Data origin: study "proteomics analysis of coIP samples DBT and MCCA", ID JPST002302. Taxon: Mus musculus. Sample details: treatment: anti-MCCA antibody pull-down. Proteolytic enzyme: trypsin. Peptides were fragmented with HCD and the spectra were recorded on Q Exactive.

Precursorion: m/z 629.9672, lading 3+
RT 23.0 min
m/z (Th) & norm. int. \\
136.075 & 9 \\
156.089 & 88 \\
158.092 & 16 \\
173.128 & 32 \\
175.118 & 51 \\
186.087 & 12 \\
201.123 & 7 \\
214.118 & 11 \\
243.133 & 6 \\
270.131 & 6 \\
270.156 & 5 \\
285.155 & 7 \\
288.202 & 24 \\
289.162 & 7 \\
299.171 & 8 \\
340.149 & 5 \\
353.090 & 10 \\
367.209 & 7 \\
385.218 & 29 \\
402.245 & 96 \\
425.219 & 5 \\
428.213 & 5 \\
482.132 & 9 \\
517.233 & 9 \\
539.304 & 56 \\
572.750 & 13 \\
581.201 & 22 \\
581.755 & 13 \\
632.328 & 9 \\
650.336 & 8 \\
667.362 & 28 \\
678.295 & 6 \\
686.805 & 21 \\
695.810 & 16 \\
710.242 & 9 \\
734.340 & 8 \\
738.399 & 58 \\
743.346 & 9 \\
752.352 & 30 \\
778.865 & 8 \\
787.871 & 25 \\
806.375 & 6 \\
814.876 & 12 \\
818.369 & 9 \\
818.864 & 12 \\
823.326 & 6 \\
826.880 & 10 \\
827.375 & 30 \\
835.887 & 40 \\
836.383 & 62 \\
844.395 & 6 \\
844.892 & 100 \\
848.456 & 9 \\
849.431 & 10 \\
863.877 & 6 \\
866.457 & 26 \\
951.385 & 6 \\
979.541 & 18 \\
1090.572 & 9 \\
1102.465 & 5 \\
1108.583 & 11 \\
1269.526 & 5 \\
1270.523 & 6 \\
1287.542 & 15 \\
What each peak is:
158.092	y1-17
173.128	a2
175.118	y1
186.087	int NA
201.123	b2
214.118	int VN
243.133	int EL
270.156	y4^2
285.155	int VNA
288.202	y2
299.171	int NAL
385.218	y3-17
402.245	y3
425.219	y7-17^2
539.304	y4
650.336	y5-17
667.362	y5
738.399	y6
844.395	y14^2
849.431	y7-17
866.457	y7
979.541	y8
1090.572	y9-18
1108.583	y9
Peptide matches:
- TVNALEVELQAQHNLR plus an iron(III) ion in place of three protons (+52.911 Da), site not determined (90%)